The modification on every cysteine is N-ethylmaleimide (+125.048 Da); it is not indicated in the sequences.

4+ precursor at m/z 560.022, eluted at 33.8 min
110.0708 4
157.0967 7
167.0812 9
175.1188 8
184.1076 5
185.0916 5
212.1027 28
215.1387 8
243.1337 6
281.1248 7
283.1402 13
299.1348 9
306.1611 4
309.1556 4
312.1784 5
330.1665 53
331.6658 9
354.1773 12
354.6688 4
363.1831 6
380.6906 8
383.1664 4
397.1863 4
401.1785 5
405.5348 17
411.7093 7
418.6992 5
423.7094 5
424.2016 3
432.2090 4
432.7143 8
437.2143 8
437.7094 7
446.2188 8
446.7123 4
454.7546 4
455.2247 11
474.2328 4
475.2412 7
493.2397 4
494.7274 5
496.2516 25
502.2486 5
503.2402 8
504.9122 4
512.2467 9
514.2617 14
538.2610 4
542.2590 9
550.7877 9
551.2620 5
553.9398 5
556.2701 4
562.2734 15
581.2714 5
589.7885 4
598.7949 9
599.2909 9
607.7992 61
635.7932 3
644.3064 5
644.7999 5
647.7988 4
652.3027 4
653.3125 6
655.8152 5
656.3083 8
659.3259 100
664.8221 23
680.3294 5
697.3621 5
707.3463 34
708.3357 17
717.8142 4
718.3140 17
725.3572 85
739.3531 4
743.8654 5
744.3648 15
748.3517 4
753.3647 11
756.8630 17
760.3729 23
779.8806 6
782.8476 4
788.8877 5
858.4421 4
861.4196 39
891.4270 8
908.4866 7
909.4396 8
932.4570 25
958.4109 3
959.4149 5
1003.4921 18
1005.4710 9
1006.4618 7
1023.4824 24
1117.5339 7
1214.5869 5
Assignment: EDRLPNPSNPNAATTPSYHR
Est. probability: 99%
Modifications: none | Elemental formula: C94H145N31O33 | Calculated mass: 2236.0621 Da | Matched intensity: 80% | Bond coverage: 17 of 19 | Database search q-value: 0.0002 | Neutral mass: 2236.059 Da
Fragment ions:
659.33	y5+
725.36	b6+
607.80	y11++
330.17	y5++
861.42	y7+
707.35	b6-H2O+
212.10	internal-PN
932.46	y8+
496.25	b4-H2O+
1023.48	b9+
664.82	y12++
760.37	y6+
1003.49	y9+
756.86	y14++
405.53	y11+++
708.34	y13++
562.27	y4+
514.26	b4+
283.14	internal-PNA
354.18	b6-H2O++
455.22	b8++
167.08	internal-PS-H2O
599.29	y11-NH3++
1005.47	b9-H2O+
299.13	internal-NPS
598.79	y11-H2O++
512.25	b9++
380.69	y6++
891.43	b8-H2O+
446.22	b8-H2O++
175.12	y1+
909.44	b8+
503.24	b9-H2O++
656.31	y12-NH3++
1006.46	b9-NH3+
157.10	internal-PS-CO
411.71	b7++
1117.53	y10+
281.12	internal-NPS-H2O
475.24	y3+
363.18	b6++
653.31	b12++
502.25	y9++
697.36	a6+
312.18	y2+
185.09	internal-PS
581.27	internal-PSNPNA
1214.59	y11+
401.18	b3+
655.82	y12-H2O++
644.31	b12-H2O++
644.80	b12-NH3++
184.11	internal-PN-CO
383.17	b3-H2O+
446.71	b8-NH3++
354.67	b6-NH3++
110.07	imm. H
504.91	y14+++
748.35	y14-NH3++
306.16	b5++
556.27	internal-PNAATT
309.16	internal-PNP
739.35	b14++

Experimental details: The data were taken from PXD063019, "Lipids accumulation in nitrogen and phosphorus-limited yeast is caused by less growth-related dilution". The study's record names Yarrowia lipolytica and Rhodotorula toruloides. Recorded for this sample: strain: IFO0880; material: cells; method: label-free data-dependent acquisition, Orbitrap Fusion Lumos. Proteolytic enzyme: trypsin. These are HCD spectra.